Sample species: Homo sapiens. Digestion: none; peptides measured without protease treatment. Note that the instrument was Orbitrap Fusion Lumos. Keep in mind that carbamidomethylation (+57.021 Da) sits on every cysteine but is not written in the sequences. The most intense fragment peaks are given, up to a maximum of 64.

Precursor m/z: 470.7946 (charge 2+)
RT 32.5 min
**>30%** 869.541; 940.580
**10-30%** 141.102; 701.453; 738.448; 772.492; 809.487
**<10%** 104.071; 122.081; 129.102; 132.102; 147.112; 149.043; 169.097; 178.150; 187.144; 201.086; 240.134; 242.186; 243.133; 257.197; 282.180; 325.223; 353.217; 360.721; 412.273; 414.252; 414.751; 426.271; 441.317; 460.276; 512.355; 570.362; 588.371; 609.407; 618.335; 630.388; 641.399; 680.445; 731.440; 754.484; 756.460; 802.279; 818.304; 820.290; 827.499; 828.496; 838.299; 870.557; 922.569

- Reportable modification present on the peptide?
  None.

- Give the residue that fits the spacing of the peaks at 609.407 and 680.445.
  The observed gap, 71.038, agrees with the residue mass of alanine (A), 71.037.

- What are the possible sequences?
  APALKKAEI, very strong

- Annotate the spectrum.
  y8 = 869.54 | precursor = 940.58 | y7 = 772.49 | b8 = 809.49 | y6 = 701.45 | a2 = 141.10 | b2 = 169.10 | y5 = 588.37 | y4 = 460.28 | b3 = 240.13 | y8-H2O++ = 426.27 | y1 = 132.10 | y5-H2O = 570.36 | y7-H2O = 754.48 | y2-H2O = 243.13 | b7 = 680.45 | a4 = 325.22 | b6 = 609.41 | internal ALKK = 441.32 | b4 = 353.22 | internal KK = 257.20 | internal PAL = 282.18 | internal LK = 242.19 | internal AE = 201.09

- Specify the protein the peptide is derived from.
  Sarcoplasmic/endoplasmic reticulum calcium ATPase 1 (ATP2A1, O14983), residues 708 to 716; it is shared, with other genes numbering 2.

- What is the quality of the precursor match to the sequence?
  The theoretical m/z is 470.7949, which gives an error of -0.7 ppm.